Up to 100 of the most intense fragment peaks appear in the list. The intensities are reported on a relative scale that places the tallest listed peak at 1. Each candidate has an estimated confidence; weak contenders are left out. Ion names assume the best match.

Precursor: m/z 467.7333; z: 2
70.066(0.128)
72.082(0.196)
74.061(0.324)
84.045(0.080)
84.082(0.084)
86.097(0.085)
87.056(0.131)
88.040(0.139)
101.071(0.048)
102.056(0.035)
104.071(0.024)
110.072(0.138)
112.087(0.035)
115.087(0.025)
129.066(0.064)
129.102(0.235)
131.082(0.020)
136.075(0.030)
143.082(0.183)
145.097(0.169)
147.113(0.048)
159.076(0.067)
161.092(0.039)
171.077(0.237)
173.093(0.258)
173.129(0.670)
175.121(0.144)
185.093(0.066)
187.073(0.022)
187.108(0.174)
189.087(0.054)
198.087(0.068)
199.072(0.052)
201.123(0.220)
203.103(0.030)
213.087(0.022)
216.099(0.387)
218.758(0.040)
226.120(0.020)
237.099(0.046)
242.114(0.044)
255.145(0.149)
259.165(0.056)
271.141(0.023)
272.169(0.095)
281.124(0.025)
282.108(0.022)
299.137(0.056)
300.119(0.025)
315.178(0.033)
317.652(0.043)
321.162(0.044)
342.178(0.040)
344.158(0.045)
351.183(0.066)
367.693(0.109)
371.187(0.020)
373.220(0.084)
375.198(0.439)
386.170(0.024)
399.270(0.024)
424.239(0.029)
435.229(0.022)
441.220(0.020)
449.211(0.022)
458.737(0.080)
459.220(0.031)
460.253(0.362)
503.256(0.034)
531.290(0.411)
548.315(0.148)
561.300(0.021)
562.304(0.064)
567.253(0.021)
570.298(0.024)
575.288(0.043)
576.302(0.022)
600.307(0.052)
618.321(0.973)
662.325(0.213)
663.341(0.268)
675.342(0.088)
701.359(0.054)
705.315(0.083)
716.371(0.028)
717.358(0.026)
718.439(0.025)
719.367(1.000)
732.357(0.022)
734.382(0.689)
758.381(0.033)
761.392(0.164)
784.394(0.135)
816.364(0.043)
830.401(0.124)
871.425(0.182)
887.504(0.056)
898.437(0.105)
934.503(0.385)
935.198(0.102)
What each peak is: 175.121 y1 +R; 272.169 y2 +P; 373.220 y3 +T; 460.253 y4 +S; 531.290 y5 +A; 618.321 y6 +S; 719.367 y7 +T; 216.099 b2 +NT; 255.145 y2-NH3; 600.307 y6-H2O; 701.359 y7-H2O; 351.183 y7-H2O++; 198.087 b2-H2O; 199.072 b2-NH3; 299.137 b3-H2O; 300.119 b3-NH3; 386.170 b4-H2O; 87.056 a1; 459.220 prec-NH3++; 70.066 imm P; 74.061 imm T; 112.087 imm R-NH3
Shortlist:
* NTTSASTPR: 0.99
Molecular formula: C36H63N13O16 | Theoretical neutral mass: 933.4516 Da | Matched intensity: 37% | Bonds covered: 7 of 8 | Organism: Homo sapiens | Order not shown by the fragments: N1-T2

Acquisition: The sample analysed here came from Homo sapiens. Experimental condition: extract: MHC class I immunoprecipitated peptides. There was no protease digestion in this experiment. The mass spectrometer was orbitrap.